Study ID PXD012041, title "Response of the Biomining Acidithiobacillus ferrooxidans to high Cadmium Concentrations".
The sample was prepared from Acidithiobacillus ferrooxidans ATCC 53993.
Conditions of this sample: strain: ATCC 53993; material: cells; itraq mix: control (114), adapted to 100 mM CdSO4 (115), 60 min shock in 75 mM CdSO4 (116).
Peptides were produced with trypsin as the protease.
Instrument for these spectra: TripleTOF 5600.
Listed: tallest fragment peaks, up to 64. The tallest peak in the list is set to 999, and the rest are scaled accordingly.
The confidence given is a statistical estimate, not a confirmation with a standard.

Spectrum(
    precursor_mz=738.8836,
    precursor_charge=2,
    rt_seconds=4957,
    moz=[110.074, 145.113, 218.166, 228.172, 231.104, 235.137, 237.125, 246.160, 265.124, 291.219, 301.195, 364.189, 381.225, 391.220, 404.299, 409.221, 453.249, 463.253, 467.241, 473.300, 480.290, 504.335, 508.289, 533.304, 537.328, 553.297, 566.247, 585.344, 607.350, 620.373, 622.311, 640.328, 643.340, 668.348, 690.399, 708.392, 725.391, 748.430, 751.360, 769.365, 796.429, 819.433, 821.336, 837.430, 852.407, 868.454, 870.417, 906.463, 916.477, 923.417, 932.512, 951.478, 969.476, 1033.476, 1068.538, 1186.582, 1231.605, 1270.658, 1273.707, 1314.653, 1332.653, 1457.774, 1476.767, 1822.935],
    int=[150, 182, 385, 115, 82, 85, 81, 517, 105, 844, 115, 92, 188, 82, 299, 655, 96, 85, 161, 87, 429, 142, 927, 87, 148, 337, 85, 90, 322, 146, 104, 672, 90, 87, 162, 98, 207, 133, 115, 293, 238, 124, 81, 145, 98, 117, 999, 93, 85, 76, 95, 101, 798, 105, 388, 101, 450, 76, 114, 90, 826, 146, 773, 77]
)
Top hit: (+144.10)-TYVVTESC(+45.99)IK(+144.10) (0.99)
Modified residues: an iTRAQ 4-plex tag on the N-terminus, methylthio (MMTS) blocking on C8 and an iTRAQ 4-plex tag on K10 | Precursor mass error: -5.5 ppm | Cleavages seen: 9 of 9 | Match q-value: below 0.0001 | Neutral mass: 1475.753 Da
Fragment ions: 291.219 = y1; 404.299 = y2; 553.297 = y3; 640.328 = y4; 769.365 = y5; 870.417 = y6; 969.476 = y7; 1068.538 = y8; 1231.605 = y9; 246.160 = b1; 409.221 = b2; 508.289 = b3; 607.350 = b4; 708.392 = b5; 1186.582 = b9; 622.311 = y4-H2O; 751.360 = y5-H2O; 852.407 = y6-H2O; 951.478 = y7-H2O; 690.399 = b5-H2O; 819.433 = b6-H2O; 906.463 = b7-H2O; 218.166 = a1; 381.225 = a2; 480.290 = a3; 1476.767 = parent; 463.253 = int(YVVT)